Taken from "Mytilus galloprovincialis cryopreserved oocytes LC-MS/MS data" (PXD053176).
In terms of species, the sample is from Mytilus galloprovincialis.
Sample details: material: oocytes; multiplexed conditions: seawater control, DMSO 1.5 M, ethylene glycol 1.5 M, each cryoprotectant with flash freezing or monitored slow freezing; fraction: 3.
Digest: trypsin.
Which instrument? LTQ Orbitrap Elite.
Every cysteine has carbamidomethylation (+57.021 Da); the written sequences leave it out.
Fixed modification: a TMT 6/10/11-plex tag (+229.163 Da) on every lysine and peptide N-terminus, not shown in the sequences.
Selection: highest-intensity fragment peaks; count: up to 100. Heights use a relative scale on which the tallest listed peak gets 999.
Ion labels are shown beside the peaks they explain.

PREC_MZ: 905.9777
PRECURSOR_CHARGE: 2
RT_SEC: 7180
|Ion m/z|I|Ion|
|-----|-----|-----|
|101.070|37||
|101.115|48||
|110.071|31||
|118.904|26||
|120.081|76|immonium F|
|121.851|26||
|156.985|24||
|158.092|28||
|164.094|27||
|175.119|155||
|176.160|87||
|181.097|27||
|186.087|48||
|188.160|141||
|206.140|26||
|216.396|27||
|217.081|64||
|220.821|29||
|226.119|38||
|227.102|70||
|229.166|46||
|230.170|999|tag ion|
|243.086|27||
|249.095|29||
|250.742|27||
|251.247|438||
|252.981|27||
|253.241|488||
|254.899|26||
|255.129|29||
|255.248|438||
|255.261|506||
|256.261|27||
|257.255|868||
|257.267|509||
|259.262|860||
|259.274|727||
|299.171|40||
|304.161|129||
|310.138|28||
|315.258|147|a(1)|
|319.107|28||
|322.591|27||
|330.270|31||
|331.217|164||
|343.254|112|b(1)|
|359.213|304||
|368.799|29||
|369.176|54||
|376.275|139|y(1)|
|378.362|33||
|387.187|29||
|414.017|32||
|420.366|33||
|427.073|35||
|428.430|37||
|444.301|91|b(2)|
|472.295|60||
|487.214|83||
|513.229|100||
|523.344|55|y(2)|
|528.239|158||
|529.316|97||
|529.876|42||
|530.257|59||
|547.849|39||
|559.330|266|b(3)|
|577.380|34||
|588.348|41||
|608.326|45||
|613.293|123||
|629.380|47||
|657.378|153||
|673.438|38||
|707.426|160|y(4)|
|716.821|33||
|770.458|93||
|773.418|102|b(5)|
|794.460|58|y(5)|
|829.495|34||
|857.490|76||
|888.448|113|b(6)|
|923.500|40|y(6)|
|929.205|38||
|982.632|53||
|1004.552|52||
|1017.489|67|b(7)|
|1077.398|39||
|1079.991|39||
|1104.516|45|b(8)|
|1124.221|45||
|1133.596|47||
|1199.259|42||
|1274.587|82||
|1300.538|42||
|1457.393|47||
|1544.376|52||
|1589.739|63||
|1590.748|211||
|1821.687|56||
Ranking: {"LTDVDDESPSFK": "90%"}
PTMs: only the fixed ones
Molecular formula: C74[13C]8H129N15[15N]2O28
Explained intensity: 21%
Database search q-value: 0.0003
From protein: Cadherin domain-containing protein (MGAL_10B071601, A0A8B6GW69)
Organism: Mytilus galloprovincialis
Residues the ladder does not order: V4-D5, P9-S10
Likely co-fragmented peptide: EIGQLSFEM(ox)PEER (2+), giving y(1) 175.119, y(2) 304.161, b(2) 472.295, b(3) 529.316, y(4) 530.257, b(4) 657.378, b(5) 770.458, b(6) 857.490, b(8) 1133.596